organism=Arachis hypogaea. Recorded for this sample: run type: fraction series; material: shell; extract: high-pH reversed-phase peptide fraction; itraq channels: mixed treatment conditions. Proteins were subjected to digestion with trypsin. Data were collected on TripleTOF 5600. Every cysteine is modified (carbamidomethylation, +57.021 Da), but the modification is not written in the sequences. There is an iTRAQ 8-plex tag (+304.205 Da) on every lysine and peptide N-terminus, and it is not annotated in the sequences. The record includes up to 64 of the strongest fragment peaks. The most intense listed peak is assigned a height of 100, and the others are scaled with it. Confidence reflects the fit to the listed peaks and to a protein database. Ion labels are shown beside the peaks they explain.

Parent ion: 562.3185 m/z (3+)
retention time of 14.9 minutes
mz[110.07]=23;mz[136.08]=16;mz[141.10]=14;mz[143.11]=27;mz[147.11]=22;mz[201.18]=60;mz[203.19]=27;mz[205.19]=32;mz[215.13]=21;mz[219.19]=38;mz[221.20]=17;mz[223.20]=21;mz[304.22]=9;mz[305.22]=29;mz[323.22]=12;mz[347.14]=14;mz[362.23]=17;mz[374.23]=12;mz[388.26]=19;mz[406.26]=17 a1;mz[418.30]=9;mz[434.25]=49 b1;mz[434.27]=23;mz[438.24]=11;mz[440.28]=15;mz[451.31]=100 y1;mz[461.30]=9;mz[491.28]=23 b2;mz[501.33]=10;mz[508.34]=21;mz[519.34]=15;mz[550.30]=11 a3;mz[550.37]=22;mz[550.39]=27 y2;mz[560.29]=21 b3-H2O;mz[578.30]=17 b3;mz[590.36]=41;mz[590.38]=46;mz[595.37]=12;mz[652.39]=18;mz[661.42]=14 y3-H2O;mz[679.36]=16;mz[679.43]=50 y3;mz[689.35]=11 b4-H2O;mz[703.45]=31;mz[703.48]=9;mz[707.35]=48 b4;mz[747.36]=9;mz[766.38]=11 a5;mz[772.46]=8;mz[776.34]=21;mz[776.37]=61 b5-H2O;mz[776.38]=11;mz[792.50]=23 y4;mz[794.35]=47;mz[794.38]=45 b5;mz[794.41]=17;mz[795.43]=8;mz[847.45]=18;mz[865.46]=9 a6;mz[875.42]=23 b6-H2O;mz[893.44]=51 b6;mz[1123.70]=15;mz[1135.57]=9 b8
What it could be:
1. EGSESVLEVK (99%)
Theoretical neutral mass: 1683.9504 Da | Cleavages seen: 9 of 9 | Measured neutral mass: 1683.934 Da | Residues whose order the peaks leave open: none